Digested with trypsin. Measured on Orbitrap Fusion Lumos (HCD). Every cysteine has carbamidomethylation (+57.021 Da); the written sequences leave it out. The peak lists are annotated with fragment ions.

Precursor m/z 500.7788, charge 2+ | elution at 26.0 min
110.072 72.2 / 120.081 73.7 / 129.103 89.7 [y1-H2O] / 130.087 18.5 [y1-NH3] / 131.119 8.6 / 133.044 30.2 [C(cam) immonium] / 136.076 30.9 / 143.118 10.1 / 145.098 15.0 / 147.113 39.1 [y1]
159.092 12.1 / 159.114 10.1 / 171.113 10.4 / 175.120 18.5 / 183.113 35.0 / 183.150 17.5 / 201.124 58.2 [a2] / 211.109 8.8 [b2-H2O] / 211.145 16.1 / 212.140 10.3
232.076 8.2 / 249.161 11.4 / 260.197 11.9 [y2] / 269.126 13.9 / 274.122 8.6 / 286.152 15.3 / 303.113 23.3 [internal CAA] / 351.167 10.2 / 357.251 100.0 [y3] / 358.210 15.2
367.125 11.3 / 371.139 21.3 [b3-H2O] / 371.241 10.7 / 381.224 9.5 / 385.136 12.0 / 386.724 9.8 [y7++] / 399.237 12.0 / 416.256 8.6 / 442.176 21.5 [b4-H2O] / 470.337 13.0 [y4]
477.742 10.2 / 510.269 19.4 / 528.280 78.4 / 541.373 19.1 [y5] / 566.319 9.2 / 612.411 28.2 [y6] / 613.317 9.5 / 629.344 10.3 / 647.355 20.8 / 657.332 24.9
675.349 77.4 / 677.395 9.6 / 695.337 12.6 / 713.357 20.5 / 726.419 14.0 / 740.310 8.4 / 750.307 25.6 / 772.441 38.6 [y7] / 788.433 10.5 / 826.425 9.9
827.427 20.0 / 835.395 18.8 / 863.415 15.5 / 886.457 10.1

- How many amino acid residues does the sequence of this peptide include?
  Number of residues: 9.

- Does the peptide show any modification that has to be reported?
  None to report.

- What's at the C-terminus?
  Lysine, K.

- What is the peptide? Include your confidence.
  EVCAAIPLK [99%]

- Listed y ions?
  y1, y2, y3, y4, y5, y6 and y7.